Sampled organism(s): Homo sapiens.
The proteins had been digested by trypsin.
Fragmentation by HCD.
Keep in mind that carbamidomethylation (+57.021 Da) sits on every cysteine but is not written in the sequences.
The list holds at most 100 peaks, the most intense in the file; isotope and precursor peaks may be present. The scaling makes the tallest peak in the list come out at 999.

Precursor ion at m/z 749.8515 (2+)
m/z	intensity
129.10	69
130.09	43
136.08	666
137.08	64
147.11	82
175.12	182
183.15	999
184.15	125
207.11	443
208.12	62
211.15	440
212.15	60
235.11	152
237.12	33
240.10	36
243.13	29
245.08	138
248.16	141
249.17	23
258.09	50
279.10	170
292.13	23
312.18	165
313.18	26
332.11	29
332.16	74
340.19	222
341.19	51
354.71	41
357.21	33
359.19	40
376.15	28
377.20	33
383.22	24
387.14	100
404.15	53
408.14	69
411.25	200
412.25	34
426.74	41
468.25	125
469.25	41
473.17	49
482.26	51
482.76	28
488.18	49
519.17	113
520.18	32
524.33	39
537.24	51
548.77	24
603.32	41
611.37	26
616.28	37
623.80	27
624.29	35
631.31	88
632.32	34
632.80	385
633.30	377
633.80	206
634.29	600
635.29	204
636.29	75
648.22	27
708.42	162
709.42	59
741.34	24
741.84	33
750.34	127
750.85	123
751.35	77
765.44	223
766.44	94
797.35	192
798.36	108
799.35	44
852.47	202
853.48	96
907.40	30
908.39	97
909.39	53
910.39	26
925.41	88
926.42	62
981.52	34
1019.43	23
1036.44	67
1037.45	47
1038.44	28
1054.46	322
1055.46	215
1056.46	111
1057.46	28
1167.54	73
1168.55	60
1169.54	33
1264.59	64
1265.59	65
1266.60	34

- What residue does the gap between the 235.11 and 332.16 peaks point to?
  The match is proline (P): gap 97.05, residue mass 97.05.

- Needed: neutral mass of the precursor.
  (m/z − 1.00728) × 2 = 1497.688 Da.

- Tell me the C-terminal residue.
  Lysine, K.

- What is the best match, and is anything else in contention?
  AYPIEQYPCQ(deam)TK (0.99)

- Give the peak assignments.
  147.11: y1; 248.16: y2; 377.20: y3; 537.24: y4; 634.29: y5; 797.35: y6; 925.41: y7; 1054.46: y8; 1167.54: y9; 1264.59: y10; 632.80: y10 2+; 235.11: b2; 332.16: b3; 129.10: y1-H2O; 130.09: y1-NH3; 359.19: y3-H2O; 616.28: y5-H2O; 907.40: y7-H2O; 908.39: y7-NH3; 1036.44: y8-H2O; 623.80: y10-H2O 2+; 624.29: y10-NH3 2+; 207.11: a2; 741.34: prec-NH3 2+; 183.15: int PI-CO; 211.15: int PI; 243.13: int IE; 292.13: int QY; 340.19: int PIE; 387.14: int PCQ(deam); 468.25: int PIEQ; 488.18: int PCQ(deam)T; 631.31: int PIEQY; 136.08: Y immonium; 137.08: Y immonium M+1; 184.15: int PI-CO M+1; 208.12: a2 M+1; 212.15: int PI M+1; 249.17: y2 M+1; 341.19: int PIE M+1; 469.25: int PIEQ M+1; 632.32: int PIEQY M+1; 633.30: y10 2+ M+1; 633.80: y10 2+ M+2; 635.29: y5 M+1; 636.29: y5 M+2; 741.84: prec-NH3 2+ M+1; 798.36: y6 M+1; 799.35: y6 M+2; 909.39: y7-NH3 M+1; 910.39: y7-NH3 M+2; 926.42: y7 M+1; 1037.45: y8-H2O M+1; 1038.44: y8-H2O M+2; 1055.46: y8 M+1; 1056.46: y8 M+2; 1057.46: y8 M+3; 1168.55: y9 M+1; 1169.54: y9 M+2; 1265.59: y10 M+1; 1266.60: y10 M+2

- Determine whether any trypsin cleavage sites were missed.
  No missed sites.

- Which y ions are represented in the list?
  y1, y2, y3, y4, y5, y6, y7, y8, y9 and y10.

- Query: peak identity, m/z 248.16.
  The signal at m/z 248.16 corresponds to y2, namely the last 2 residues (TK), charge 1+.

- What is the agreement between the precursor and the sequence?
  The expected m/z is 749.8478, making the error +5.0 ppm.